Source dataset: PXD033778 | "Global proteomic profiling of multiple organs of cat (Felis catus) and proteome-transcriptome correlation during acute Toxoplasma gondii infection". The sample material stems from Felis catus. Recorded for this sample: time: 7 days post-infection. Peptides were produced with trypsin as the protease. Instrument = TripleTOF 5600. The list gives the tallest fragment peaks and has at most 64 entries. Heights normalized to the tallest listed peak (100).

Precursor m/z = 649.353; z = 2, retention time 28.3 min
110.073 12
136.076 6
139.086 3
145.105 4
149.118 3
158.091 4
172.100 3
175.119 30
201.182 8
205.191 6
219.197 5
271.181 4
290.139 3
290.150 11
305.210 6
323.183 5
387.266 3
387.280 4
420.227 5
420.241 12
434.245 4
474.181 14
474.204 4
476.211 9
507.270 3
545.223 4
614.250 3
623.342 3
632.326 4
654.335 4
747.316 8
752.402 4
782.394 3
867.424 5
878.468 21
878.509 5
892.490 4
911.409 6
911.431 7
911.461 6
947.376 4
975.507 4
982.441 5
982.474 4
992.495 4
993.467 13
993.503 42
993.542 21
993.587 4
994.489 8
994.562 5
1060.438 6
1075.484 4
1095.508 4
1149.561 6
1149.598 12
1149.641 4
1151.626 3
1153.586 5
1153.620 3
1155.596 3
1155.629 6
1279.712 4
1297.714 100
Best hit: [iTRAQ8plex]-DSFQEVLR
Certainty: firm, 99%
PTMs: an iTRAQ 8-plex tag on the N-terminus
Calculated mass: 1296.6981 Da
Share of listed intensity explained: 21%
Bond coverage: 6 of 7
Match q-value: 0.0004
Protein's organism: Felis catus
Residues the ladder does not order: V6-L7
Peaks accounted for: 175.119 = y1, 878.468 = y7, 993.467 = b6-NH3, 420.241 = b1, 911.431 = b5, 305.210 = cleaved tag, 158.091 = y1-NH3, 992.495 = b6-H2O, 654.335 = b3, 271.181 = y2-NH3, 782.394 = b4, 387.266 = y3, 507.270 = b2